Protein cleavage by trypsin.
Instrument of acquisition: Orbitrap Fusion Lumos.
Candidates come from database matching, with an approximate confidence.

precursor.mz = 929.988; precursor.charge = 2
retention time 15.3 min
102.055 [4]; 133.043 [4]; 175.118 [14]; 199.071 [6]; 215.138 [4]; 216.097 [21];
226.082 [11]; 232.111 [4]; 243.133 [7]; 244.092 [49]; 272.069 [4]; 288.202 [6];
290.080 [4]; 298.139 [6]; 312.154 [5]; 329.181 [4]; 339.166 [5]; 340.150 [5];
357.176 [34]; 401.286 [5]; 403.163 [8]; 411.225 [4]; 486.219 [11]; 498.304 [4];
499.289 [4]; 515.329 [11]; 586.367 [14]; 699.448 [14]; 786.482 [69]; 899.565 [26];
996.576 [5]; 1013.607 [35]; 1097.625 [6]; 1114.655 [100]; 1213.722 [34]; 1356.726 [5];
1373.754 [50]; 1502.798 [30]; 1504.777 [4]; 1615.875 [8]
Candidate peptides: {"NELEC[+57.0215]VTNISLANIIR": "firm"}
Elemental formula: C78H135N23O27S
Monoisotopic mass: 1857.9618 Da
Bonds covered: 14 of 15
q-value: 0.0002
Measured neutral mass: 1857.961 Da
Stretches of unproven order: N1-E2
Peak annotations:
| m/z | ion |
|---|---|
| 1114.66 | y10 |
| 786.48 | y7 |
| 1373.75 | y12 |
| 244.09 | b2 |
| 1013.61 | y9 |
| 357.18 | b3 |
| 1213.72 | y11 |
| 1502.80 | y13 |
| 899.57 | y8 |
| 216.10 | a2 |
| 586.37 | y5 |
| 175.12 | y1 |
| 699.45 | y6 |
| 515.33 | y4 |
| 486.22 | b4 |
| 226.08 | b2-H2O |
| 1615.88 | y14 |
| 403.16 | internal LEC[+57.0215] |
| 243.13 | internal EL |
| 288.20 | y2 |
| 1097.63 | y10-NH3 |
| 1356.73 | y12-NH3 |
| 401.29 | y3 |
| 340.15 | b3-NH3 |
| 339.17 | b3-H2O |
| 996.58 | y9-NH3 |
| 290.08 | internal EC[+57.0215] |
| 133.04 | C(cam) immonium |
| 215.14 | internal EL-CO |
| 272.07 | internal EC[+57.0215]-H2O |
| 102.06 | E immonium |
| 329.18 | a3 |
| 498.30 | y4-NH3 |